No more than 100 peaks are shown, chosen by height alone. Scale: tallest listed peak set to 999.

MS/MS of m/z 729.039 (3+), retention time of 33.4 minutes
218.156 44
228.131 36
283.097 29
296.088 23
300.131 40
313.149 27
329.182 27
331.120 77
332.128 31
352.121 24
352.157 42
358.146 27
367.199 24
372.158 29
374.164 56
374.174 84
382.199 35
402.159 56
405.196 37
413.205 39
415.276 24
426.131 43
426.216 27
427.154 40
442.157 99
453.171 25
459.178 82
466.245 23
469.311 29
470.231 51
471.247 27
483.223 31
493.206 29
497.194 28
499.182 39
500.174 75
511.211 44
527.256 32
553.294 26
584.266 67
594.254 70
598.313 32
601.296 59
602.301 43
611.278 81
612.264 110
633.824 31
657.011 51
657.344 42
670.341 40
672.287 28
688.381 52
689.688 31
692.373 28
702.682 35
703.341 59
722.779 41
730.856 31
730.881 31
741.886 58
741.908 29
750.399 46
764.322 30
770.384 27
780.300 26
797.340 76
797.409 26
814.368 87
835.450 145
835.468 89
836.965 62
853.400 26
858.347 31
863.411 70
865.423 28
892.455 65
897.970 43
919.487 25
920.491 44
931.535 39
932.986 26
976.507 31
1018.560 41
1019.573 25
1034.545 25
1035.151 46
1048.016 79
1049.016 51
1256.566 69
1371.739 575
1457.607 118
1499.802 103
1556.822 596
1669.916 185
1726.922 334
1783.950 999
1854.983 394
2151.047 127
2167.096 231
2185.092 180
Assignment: TDNAGGLGQPNAASTRPYPVAK 90%
Formula: C93H149N29O32 | Calculated monoisotopic mass: 2184.0923 Da | Intensity explained: 60% | Protein: Starch-binding associating with outer membrane (SAMN05444388_11738, A0A1M5VFK1) | Position in protein: 476-497 | Species: Flavobacterium johnsoniae | Precursor neutral mass: 2184.095 Da | Order taken from the database: T1-D2, P10-A13, T15-K22
Fragment ions: int. NAGG (300.131), y6-NH3(2+) (329.182), b3 (331.120), a4 (374.164), b4 (402.159), b5-NH3 (442.157), b5 (459.178), b6-NH3 (499.182), b7-H2O (611.278), b7-NH3 (612.264), y20(3+) (657.011), y20(3+)+i (657.344), y14-NH3(2+) (741.886), y14(2+) (750.399), y15-NH3(2+) (770.384), b9-NH3 (797.340), b9 (814.368), y16(2+) (835.450), y19-NH3(2+) (919.487), y8 (931.535), y20-NH3(2+) (976.507), y9 (1018.560), y13 (1371.739), y14 (1499.802), y15 (1556.822), y16 (1669.916), y17 (1726.922), y18 (1783.950), y19 (1854.983), precursor (2185.092)

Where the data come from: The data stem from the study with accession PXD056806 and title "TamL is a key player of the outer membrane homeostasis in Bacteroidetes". The sample was sourced from Flavobacterium johnsoniae. Recorded for this sample: medium: CYE medium. Digestion protease: trypsin. The mass spectrometer was timsTOF Pro.